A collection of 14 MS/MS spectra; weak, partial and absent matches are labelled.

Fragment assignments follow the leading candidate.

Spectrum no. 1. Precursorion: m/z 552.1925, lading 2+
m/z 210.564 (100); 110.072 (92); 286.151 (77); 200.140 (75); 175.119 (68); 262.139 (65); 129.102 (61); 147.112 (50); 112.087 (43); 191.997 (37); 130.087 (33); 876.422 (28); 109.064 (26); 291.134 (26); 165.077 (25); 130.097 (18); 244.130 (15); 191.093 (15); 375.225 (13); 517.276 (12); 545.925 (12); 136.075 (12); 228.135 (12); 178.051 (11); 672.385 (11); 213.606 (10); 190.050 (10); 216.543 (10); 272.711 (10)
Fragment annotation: -
Peptide call: unidentified
Neutral mass: 1102.370 Da

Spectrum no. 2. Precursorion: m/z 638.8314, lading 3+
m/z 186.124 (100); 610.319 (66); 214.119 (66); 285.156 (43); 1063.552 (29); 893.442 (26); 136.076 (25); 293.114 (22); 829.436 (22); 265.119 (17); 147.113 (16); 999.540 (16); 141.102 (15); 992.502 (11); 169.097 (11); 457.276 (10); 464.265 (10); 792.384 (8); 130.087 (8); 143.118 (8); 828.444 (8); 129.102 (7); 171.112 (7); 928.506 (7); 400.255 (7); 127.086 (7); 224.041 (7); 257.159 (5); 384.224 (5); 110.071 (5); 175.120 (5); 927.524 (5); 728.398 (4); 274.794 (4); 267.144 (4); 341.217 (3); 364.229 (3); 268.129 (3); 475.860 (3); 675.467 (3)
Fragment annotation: -
Peptide call: no confident match
Neutral mass: 1913.472 Da

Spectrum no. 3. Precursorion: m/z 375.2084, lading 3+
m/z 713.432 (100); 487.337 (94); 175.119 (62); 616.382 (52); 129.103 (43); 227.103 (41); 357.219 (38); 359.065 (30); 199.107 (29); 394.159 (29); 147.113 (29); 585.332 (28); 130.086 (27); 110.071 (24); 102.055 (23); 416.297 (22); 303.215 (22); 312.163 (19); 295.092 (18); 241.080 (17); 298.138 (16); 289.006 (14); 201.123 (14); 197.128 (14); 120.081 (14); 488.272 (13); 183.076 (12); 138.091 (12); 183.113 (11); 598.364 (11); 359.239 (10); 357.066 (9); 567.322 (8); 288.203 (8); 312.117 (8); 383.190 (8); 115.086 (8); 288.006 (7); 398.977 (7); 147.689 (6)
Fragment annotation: -
Peptide call: none found
Neutral mass: 1122.603 Da

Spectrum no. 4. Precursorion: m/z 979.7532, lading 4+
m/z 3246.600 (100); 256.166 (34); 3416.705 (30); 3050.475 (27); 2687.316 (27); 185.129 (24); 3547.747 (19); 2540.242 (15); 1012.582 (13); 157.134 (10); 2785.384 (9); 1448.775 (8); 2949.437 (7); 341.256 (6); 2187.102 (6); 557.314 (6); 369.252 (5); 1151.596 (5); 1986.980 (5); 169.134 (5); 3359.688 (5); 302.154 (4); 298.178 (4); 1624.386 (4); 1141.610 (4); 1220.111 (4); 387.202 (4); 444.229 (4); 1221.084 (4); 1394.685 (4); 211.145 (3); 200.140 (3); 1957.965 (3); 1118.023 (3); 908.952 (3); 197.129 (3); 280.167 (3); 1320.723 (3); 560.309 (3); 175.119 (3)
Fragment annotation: -
Peptide call: unassigned
Neutral mass: 3914.984 Da

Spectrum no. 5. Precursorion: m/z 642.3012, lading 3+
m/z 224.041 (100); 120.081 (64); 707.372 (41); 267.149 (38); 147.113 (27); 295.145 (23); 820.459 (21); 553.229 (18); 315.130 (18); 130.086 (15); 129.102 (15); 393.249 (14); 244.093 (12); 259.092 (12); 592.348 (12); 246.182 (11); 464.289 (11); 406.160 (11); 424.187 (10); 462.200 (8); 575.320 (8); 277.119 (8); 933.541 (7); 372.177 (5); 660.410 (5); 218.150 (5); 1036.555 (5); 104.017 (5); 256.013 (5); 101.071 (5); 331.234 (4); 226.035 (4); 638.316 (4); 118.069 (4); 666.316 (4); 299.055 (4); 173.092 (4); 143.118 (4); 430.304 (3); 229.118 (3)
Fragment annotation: -
Peptide call: no peptide assigned
Neutral mass: 1923.882 Da

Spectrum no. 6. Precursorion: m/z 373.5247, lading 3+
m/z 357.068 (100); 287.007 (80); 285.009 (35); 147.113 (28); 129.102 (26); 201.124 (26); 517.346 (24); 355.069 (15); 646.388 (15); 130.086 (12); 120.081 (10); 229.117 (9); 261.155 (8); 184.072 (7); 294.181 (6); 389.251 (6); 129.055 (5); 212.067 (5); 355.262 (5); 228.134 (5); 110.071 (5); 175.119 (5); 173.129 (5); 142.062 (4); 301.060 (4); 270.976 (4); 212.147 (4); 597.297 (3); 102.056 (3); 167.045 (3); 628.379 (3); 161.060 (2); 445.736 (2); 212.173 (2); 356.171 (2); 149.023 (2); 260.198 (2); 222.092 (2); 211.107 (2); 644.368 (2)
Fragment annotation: -
Peptide call: no peptide assigned
Neutral mass: 1117.552 Da

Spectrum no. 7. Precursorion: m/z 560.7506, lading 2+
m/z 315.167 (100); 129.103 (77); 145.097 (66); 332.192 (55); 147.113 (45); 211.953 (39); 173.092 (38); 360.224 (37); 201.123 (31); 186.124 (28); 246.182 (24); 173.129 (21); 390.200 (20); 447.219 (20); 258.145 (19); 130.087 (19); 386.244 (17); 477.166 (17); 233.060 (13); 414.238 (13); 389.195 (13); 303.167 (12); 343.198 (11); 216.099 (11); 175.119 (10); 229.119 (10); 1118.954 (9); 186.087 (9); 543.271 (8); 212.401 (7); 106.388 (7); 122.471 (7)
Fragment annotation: -
Peptide call: unassigned
Neutral mass: 1119.487 Da

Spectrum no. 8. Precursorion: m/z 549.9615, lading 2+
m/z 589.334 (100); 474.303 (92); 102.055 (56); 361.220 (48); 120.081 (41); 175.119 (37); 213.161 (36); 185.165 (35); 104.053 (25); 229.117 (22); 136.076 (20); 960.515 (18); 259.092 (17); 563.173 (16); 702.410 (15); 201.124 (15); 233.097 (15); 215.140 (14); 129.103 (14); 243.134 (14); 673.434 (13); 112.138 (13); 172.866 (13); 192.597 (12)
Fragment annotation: -
Peptide call: not identified
Neutral mass: 1097.908 Da

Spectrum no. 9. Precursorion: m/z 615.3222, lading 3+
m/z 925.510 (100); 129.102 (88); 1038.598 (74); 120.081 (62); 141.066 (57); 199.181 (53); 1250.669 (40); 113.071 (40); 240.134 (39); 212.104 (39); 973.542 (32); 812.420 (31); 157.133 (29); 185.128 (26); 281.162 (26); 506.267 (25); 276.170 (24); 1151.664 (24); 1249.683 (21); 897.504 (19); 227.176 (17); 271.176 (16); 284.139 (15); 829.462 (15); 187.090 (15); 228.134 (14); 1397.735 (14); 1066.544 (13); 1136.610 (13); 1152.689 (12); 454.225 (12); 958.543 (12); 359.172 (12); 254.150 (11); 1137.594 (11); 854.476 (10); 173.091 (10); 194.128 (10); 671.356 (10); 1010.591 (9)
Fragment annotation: -
Peptide call: no reliable match
Neutral mass: 1842.945 Da

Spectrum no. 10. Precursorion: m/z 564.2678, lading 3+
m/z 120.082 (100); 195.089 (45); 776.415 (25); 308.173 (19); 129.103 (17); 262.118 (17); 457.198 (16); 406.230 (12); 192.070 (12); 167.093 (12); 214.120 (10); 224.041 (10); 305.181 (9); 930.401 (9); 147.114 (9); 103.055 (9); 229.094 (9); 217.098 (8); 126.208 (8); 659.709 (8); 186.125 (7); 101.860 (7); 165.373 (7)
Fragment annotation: -
Peptide call: unidentified
Neutral mass: 1689.782 Da

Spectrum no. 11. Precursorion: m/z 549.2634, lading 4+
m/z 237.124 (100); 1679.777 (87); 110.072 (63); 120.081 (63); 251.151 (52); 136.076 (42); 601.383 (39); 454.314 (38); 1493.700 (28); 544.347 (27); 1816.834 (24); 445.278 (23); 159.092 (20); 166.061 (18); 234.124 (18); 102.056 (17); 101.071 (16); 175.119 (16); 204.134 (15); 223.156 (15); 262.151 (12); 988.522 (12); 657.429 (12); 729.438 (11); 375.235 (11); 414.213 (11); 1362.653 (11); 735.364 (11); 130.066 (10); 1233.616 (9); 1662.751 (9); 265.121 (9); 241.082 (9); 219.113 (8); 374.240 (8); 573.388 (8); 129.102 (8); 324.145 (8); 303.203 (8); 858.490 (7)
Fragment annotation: 175.119 y1, 262.151 y2, 375.235 y3, 735.364 y5, 1233.616 y9, 1362.653 y10, 1493.700 y11, 1679.777 y12, 1816.834 y13, 265.121 b2, 1662.751 y12-NH3, 237.124 a2, 223.156 internal LH-CO, 251.151 internal LH, 324.145 internal HW, 414.213 internal YLH, 102.056 immonium E, 110.072 immonium H, 136.076 immonium Y, 159.092 immonium W
Peptide call: TYLHWMENIRDWC[+71.0371]ISR 0.90
Neutral mass: 2193.024 Da

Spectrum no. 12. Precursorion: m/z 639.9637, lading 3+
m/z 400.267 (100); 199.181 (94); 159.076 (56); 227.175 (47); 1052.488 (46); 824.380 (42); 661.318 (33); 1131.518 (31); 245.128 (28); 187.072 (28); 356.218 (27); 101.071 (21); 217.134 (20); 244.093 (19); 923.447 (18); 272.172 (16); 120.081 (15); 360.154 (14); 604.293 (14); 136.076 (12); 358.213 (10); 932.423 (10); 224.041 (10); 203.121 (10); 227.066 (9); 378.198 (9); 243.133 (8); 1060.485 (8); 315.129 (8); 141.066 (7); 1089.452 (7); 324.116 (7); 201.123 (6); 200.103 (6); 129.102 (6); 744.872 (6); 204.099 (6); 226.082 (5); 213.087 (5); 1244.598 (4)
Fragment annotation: 400.267 y3, 932.423 y7, 1060.485 y8, 1131.518 y9, 1244.598 y10, 744.872 y12(2+), 187.072 b2, 315.129 b3, 129.102 y1-H2O, 159.076 a2, 358.213 internal PFI, 360.154 internal DPF, 101.071 immonium Q, 120.081 immonium F
Peptide call: DAQDPFIAQC[+71.0371]ENDPRK 0.90
Neutral mass: 1916.869 Da

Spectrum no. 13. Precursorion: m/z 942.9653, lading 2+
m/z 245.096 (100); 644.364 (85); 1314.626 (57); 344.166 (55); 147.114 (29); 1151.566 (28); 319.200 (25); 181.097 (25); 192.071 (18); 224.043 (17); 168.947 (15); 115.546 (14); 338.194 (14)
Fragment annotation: 147.114 y1, 319.200 y3, 644.364 y6, 1151.566 y10, 1314.626 y11, 245.096 internal PM[+15.9949], 344.166 internal PM[+15.9949]V
Peptide call: LNPM[+15.9949]VYC[+71.0371]GLYPIDTAK 0.90
Neutral mass: 1883.916 Da

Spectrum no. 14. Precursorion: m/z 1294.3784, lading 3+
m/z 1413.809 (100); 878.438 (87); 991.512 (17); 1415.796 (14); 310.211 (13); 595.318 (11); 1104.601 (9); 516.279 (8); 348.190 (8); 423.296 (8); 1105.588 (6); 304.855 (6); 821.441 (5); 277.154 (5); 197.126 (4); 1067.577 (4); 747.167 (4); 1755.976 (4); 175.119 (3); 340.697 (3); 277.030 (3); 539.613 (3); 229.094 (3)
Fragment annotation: 175.119 y1, 595.318 y5, 878.438 y8, 991.512 y9, 1104.601 y10, 1413.809 y13, 277.154 b2, 348.190 b3, 821.441 b8, 516.279 b5-H2O, 197.126 internal PV, 229.094 internal NN, 310.211 internal IPV, 423.296 internal IPVL
Peptide call: IYAVSTSVGPGAANLVAAAGTALANNIPVLLIPADTFATR 0.60; other 0.40
Neutral mass: 3880.113 Da

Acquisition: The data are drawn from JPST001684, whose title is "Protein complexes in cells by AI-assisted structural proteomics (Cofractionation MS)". The sample originates from Bacillus subtilis subsp. subtilis str. 168. The digesting enzyme was trypsin. The data come from Q Exactive.